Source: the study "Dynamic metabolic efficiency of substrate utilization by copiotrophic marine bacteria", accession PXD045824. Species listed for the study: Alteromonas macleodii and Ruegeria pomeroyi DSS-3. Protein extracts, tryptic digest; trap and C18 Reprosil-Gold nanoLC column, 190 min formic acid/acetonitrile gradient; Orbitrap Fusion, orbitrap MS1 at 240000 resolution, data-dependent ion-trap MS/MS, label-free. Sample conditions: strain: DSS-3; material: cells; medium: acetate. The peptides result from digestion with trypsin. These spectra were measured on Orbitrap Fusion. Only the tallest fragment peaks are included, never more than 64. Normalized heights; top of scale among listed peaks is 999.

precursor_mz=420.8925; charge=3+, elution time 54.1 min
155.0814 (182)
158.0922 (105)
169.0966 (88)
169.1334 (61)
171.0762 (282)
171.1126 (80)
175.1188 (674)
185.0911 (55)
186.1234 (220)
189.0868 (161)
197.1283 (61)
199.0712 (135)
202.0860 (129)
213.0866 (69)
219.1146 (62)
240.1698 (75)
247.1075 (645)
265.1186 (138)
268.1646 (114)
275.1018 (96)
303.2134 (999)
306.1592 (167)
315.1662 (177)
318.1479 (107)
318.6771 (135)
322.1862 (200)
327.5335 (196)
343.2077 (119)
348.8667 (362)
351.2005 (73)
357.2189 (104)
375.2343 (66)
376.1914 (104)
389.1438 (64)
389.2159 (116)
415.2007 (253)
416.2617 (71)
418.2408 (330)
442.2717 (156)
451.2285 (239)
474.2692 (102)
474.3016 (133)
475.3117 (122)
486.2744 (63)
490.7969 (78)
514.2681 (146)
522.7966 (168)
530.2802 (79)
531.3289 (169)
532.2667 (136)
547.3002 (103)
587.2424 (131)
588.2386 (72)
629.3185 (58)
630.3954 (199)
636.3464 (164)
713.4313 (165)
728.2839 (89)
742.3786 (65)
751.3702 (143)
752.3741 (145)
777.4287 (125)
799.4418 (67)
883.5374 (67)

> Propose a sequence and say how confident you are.
ESPGIM(ox)VIDKR [99%]

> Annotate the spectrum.
158.0922 [y1-NH3] | 175.1188 [y1] | 189.0868 [a2] | 199.0712 [b2-H2O] | 268.1646 [internal PGI] | 303.2134 [y2] | 318.1479 [internal GIM(ox)] | 348.8667 [y9+++] | 357.2189 [y6-CH4SO++] | 389.2159 [y6++] | 415.2007 [internal PGIM(ox)] | 418.2408 [y3] | 442.2717 [y8-CH4SO++] | 474.2692 [y8++] | 490.7969 [y9-CH4SO++] | 514.2681 [internal PGIM(ox)V] | 522.7966 [y9++] | 531.3289 [y4] | 630.3954 [y5] | 713.4313 [y6-CH4SO] | 777.4287 [y6] | 883.5374 [y8-CH4SO]